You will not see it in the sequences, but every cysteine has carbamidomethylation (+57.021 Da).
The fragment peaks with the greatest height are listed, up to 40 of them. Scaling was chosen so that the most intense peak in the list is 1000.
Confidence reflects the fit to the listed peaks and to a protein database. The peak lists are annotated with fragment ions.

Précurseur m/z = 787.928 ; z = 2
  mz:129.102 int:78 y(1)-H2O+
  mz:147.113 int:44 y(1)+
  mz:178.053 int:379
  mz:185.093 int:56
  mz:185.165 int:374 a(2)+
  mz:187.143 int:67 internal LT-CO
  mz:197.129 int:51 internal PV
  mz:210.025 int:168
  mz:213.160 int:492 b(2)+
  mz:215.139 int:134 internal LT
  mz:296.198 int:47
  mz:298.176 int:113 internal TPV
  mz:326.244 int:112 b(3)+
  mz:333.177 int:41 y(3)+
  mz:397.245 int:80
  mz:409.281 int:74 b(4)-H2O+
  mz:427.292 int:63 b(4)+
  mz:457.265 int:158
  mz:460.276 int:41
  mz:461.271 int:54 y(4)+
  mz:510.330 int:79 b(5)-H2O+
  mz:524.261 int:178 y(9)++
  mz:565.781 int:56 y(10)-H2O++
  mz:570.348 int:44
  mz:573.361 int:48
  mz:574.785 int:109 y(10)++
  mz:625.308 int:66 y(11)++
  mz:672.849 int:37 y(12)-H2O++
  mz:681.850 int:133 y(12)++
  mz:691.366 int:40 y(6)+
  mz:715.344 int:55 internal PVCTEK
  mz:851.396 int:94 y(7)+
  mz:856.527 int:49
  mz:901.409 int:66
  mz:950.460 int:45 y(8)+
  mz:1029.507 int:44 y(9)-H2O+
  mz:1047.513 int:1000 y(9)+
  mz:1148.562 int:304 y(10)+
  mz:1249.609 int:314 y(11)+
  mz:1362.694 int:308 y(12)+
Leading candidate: IVLTTPVCTEKGEK
Assignment confidence: 99%
Other contenders: n/a
Modifications: only the fixed ones
Molecular formula: C68H119N17O23S
Calculated mass: 1573.8385 Da
Bonds covered: 10 of 13
Protein: Eukaryotic translation initiation factor 2 subunit 3 (eIF2gamma, Q24208)
Residues: 426-439
Taxon: Drosophila melanogaster

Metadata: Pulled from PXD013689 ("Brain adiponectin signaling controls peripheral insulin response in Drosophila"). Sampled organism(s): Drosophila melanogaster. The sample: material: whole larvae lysate; extract: anti-Myc immunoprecipitation. Enzymatic digestion was performed using trypsin. Instrument of acquisition: Q Exactive.